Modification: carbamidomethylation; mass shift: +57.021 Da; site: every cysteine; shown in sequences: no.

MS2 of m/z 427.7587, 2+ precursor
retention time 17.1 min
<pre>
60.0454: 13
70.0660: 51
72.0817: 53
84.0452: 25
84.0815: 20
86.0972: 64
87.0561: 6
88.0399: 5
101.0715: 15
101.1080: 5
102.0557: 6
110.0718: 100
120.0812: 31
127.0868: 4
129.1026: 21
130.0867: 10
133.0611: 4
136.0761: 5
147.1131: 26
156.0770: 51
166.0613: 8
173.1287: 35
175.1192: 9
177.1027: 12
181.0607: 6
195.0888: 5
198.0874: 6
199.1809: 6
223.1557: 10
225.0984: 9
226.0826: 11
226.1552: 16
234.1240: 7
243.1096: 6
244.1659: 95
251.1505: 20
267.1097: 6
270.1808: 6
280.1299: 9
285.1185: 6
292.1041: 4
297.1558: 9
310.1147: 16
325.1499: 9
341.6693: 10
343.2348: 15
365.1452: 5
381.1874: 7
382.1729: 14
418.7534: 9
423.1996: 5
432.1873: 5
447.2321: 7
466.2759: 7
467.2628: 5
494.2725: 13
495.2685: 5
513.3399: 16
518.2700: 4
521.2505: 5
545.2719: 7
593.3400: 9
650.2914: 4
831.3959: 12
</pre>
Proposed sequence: QNVGIVPK (near certain, 99%)
Modified residues: none
Formula: C38H67N11O11
Monoisotopic mass: 853.5022 Da
Explained intensity: 53%
Cleavages seen: 5 of 7
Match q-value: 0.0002
Observed mass: 853.503 Da
Residues the ladder does not order: Q1-N2, G4-I5
Ions assigned:
- immonium P, 70.0660
- immonium V, 72.0817
- immonium Q-17, 84.0452
- immonium K-17, 84.0815
- immonium L/I, 86.0972
- immonium N, 87.0561
- a1, 101.0715
- immonium K, 101.1080
- y1-18, 129.1026
- y1-17, 130.0867
- y1, 147.1131
- b2-18, 225.0984
- b2-17, 226.0826
- y2-18, 226.1552
- b2, 243.1096
- y2, 244.1659
- int. VGI, 270.1808
- b3-17, 325.1499
- y3, 343.2348
- b4-18, 381.1874
- b4-17, 382.1729
- prec-18^2+, 418.7534
- b5-18, 494.2725
- y5, 513.3399
- b6-18, 593.3400

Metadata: Proteins were digested with trypsin. The spectra were recorded with HCD fragmentation.